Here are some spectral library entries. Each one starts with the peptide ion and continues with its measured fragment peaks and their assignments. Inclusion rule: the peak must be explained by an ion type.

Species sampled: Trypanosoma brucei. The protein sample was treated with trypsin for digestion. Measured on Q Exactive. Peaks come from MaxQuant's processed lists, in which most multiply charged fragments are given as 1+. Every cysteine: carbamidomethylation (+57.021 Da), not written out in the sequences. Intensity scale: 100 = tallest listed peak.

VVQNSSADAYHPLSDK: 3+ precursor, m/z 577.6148
[129.103] 100 <y1-H2O+>
[110.072] 99 <Imm-H>
[171.150] 97 <a2+>
[559.312] 96 <y5+>
[147.113] 60 <y1+>
[101.072] 60 <Imm-Q>
[136.076] 52 <Imm-Y>
[130.087] 35 <y1-NH3+>
[199.144] 30 <b2+>
[1515.685] 26 <y14-NH3+>
[696.362] 21 <y6+>
[349.172] 20 <y3+>
[1045.489] 14 <y9+>
[930.459] 14 <y8+>
[258.110] 13 <internal-ADA>
[558.761] 13 <y10++>
Certainty: 0.99

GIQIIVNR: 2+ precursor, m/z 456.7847
[143.118] 100 <a2+>
[501.315] 99 <y4+>
[614.399] 88 <y5+>
[742.458] 65 <y6+>
[388.231] 49 <y3+>
[101.072] 47 <Imm-Q>
[175.119] 40 <y1+>
[299.172] 39 <b3+>
[171.113] 34 <b2+>
[725.434] 22 <y6-NH3+>
[289.162] 18 <y2+>
[272.136] 15 <y2-NH3+>
Certainty: 0.99